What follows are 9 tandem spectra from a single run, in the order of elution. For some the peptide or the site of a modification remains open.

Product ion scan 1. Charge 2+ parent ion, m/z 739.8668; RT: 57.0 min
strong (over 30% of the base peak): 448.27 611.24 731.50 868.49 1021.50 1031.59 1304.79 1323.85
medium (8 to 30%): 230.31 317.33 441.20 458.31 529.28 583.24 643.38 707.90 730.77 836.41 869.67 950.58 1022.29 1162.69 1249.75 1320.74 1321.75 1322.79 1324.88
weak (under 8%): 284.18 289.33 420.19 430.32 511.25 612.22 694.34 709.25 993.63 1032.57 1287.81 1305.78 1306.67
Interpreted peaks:
ion	m/z
y4+	458.31
y5+	529.28
y6+	643.38
y8+	868.49
y9+	1031.59
y10+	1162.69
b1+	317.33
b2+	448.27
b3+	611.24
b5+	836.41
b6+	950.58
b7+	1021.50
b10+	1304.79
y4-NH3+	441.20
y5-H2O+	511.25
b2-H2O+	430.32
b10-NH3+	1287.81
a1+	289.33
a2+	420.19
a3+	583.24
a7+	993.63
precursor-H2O++	730.77
b3+ isotope	612.22
y8+ isotope	869.67
y9+ isotope	1032.57
b10+ isotope	1305.78
Peptide call: (+229.16)-SMYPQNAPADR - 99%
Bonds covered: 7 of 10; Protein: YbjN domain-containing protein (PAPYR_1983, A0ABQ8UUJ3)

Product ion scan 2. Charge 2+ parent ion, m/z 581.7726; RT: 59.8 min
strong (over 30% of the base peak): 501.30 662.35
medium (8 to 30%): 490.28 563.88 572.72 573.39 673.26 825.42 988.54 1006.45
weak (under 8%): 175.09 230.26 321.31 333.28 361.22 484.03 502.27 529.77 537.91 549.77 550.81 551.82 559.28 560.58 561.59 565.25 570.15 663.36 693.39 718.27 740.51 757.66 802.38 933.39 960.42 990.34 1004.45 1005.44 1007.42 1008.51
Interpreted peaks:
ion	m/z
y1+	175.09
y3+	501.30
y5+	673.26
y6+	802.38
b1+	361.22
b2+	490.28
b4+	662.35
b5+	825.42
b6+	988.54
a1+	333.28
a6+	960.42
precursor-H2O++	572.72
y3+ isotope	502.27
b4+ isotope	663.36
Peptide call: (+229.16)-MQ(+0.98)GDYYR - 98%
Bonds covered: 5 of 6; Protein: 14-3-3 protein epsilon (PAPYR_2795, A0ABQ8UP39)

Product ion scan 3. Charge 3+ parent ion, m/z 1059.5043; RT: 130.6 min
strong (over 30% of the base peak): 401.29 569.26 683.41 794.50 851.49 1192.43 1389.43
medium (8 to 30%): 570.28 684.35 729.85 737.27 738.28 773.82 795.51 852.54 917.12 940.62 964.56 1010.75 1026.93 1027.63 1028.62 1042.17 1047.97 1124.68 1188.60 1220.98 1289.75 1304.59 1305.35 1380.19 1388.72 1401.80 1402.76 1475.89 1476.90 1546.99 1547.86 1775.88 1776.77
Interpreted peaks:
ion	m/z
y3+	401.29
y5+	569.26
y7+	737.27
y8+	794.50
y9+	851.49
y10+	964.56
y11+	1124.68
y14+	1401.80
b4+	683.41
b9+	1188.60
b10+	1289.75
b11+	1475.89
b12+	1546.99
b14+	1775.88
b15++	917.12
b17++	1026.93
b20++	1192.43
b21++	1220.98
b23++	1304.59
b25++	1388.72
y5+ isotope	570.28
b4+ isotope	684.35
y8+ isotope	795.51
y9+ isotope	852.54
y14+ isotope	1402.76
b11+ isotope	1476.90
b12+ isotope	1547.86
b14+ isotope	1776.77
Peptide call: (+229.16)-PC(+57.02)PVPGGMYTWATQGGYC(+57.02)LGGPAPAPER - 90%
Bonds covered: 14 of 27; Protein: Vacuolar membrane protease (PAPYR_1051, A0ABQ8UTE9)

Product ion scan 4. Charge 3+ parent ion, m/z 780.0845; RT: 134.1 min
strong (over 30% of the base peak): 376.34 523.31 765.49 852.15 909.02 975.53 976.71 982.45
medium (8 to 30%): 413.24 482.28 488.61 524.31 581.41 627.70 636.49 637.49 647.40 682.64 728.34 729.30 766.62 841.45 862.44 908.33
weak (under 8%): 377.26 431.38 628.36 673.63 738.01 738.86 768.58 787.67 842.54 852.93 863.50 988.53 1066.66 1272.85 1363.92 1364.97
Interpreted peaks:
ion	m/z
y1+	376.34
y2+	523.31
y3+	636.49
y4+	765.49
y7+	1066.66
y10+	1363.92
y10++	682.64
y11++	738.86
b4+	647.40
b6+	862.44
b7+	975.53
b10+	1272.85
b12++	738.01
b13++	787.67
b14++	852.15
b15++	908.33
b16++	982.45
y8-H2O++	581.41
y10-H2O++	673.63
y1+ isotope	377.26
y2+ isotope	524.31
y3+ isotope	637.49
y4+ isotope	766.62
b6+ isotope	863.50
b7+ isotope	976.71
y10+ isotope	1364.97
Peptide call: (+229.16)-Q(+0.98)C(+57.02)GASQIPSIDSVELFK(+229.16) - 85%; else (+229.16)-QC(+57.02)GASQ(+0.98)IPSIDSVELFK(+229.16) - 15%
The doubt is over which residue is modified.
Bonds covered: 9 of 16; Protein: Nascent polypeptide-associated complex subunit beta (PAPYR_10044, A0ABQ8U6W8)

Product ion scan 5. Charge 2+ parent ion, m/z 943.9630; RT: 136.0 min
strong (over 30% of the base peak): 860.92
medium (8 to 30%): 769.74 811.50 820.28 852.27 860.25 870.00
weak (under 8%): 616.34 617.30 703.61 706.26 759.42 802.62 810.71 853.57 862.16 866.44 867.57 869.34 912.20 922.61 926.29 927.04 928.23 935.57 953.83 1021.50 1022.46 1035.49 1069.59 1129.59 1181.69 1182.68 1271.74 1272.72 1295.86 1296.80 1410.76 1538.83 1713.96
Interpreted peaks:
ion	m/z
y6+	706.26
y9+	1021.50
b3+	616.34
b4+	703.61
b5+	866.44
b8+	1181.69
b3+ isotope	617.30
y9+ isotope	1022.46
Peptide call: (+229.16)-C(+57.02)ILSYSDLNNQTVM - 90%
Bonds covered: 4 of 13; Protein: Cobalamin synthesis protein P47K (PAPYR_6463, A0ABQ8UME8)

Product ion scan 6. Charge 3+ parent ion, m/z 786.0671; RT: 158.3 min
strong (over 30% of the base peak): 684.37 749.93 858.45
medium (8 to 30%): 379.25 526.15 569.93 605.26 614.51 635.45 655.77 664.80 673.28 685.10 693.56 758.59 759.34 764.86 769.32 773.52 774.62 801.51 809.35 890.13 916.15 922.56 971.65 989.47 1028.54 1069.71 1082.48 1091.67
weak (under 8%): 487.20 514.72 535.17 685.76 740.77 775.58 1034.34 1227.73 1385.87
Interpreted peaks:
ion	m/z
y9+	971.65
y10+	1028.54
y10++	514.72
b7+	1069.71
b9+	1227.73
b9++	614.51
b10++	664.80
b11+	1385.87
b11++	693.56
b13++	801.51
b19++	1091.67
y13-H2O++	635.45
b11-H2O++	684.37
b18-H2O++	1034.34
Peptide call: (+229.16)-FC(+57.02)VVSC(+57.02)SSATGESVTVLAPR - 60%; else something unlisted - 40%

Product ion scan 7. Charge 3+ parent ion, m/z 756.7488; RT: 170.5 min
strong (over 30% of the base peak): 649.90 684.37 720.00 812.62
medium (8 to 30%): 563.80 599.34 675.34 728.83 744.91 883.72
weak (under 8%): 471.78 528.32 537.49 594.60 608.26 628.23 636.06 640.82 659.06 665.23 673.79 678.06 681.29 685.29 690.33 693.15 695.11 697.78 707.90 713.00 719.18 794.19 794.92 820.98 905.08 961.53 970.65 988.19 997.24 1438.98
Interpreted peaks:
ion	m/z
y9+	812.62
y10+	883.72
y11+	970.65
b10++	563.80
b11++	599.34
b12++	649.90
b14++	728.83
b16++	820.98
b18++	905.08
b20++	997.24
b14-H2O+	1438.98
b14-H2O++	720.00
b20-H2O++	988.19
Peptide call: (+229.16)-ALDAAAEALAATSAPSPALAGSL - 60%; else something unlisted - 40%

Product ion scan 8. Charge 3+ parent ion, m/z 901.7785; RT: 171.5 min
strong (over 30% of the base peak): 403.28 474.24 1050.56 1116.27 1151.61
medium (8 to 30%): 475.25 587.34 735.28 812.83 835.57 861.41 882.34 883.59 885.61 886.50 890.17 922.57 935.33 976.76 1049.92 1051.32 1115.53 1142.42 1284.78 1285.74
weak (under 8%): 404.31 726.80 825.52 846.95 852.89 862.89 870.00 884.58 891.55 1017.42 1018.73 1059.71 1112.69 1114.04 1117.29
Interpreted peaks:
ion	m/z
y3+	403.28
y4+	474.24
y5+	587.34
y7+	835.57
y8+	922.57
y16++	861.41
b5+	735.28
b6+	882.34
b8+	1112.69
b10+	1284.78
b12++	726.80
b15++	891.55
b16++	935.33
b19++	1115.53
b20-H2O++	1142.42
b17-H2O++ or y18-NH3++	976.76
y3+ isotope	404.31
y4+ isotope	475.25
b10+ isotope	1285.74
Peptide call: (+229.16)-GFTEAFTEGDPASELSTFLAPMR - 90%
Bonds covered: 11 of 22; Protein: Decapping nuclease (PAPYR_6546, A0ABQ8UGG1)

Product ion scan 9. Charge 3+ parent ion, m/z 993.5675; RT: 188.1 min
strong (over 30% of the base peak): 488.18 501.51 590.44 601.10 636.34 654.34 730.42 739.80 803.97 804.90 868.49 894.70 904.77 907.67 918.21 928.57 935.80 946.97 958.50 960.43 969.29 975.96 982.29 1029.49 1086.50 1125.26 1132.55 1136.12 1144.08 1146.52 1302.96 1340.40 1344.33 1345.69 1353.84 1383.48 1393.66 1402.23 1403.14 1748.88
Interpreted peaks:
ion	m/z
y4+	488.18
y5+	601.10
y6+	730.42
y8+	958.50
y9+	1029.49
y10+	1086.50
y18++	935.80
b14++	739.80
b15++	803.97
b16++	868.49
b17++	918.21
b18++	946.97
b27++	1402.23
Peptide call: (+229.16)-SAIPAGAVVLAQAVEEVGGAEVEITLVR at M+1 - 90%
Bonds covered: 12 of 27; Protein: isoleucine--tRNA ligase (PAPYR_809, A0ABQ8UWE3)

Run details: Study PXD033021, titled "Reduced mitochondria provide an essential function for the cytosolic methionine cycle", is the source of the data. Sample origin: Paratrimastix pyriformis. Sample details: material: cells; tmt channels: differential centrifugation subcellular fractions (LOPIT). Enzyme used for proteolysis: trypsin. Spectra were acquired by CID fragmentation; the instrument was Orbitrap Fusion. Low-resolution MS/MS; allow 0.5 m/z on fragment masses.